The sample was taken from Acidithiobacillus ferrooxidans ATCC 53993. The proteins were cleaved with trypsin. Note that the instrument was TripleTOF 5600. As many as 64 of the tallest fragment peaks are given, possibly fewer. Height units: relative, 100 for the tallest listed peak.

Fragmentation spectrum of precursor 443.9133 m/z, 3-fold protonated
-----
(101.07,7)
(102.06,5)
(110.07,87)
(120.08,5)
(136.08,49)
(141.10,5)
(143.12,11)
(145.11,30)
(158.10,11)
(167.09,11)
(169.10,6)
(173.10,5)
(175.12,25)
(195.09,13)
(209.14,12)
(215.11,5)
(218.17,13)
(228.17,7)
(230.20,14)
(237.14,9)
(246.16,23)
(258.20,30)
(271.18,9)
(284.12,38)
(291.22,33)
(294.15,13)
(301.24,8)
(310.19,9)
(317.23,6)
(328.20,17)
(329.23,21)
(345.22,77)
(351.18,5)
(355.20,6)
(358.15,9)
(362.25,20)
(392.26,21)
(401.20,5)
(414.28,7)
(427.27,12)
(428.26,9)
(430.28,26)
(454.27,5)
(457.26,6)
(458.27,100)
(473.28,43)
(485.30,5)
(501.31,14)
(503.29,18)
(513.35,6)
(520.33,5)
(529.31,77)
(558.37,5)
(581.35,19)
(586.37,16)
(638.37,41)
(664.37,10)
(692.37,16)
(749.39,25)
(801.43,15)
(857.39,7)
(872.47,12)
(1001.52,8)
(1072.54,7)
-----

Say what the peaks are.
y1 175.12 | y3 345.22 | y5 581.35 | y6 638.37 | y7 801.43 | y8 872.47 | y9 1001.52 | y10 1072.54 | b1 258.20 | b2 329.23 | b3 458.27 | b4 529.31 | b5 692.37 | b6 749.39 | y2-NH3 271.18 | y3-NH3 328.20 | y4-NH3 427.27 | a2 301.24 | a3 430.28 | a4 501.31 | a5 664.37 | int. GHV 294.15 | int. GHVG 351.18 | int. YGH 358.15 | immonium H 110.07 | immonium Y 136.08

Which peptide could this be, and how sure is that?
{"[iTRAQ4plex]-LAEAYGHVGLR": 0.99}

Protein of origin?
Acetolactate synthase (ilvB, B7J641), residues 521 to 531.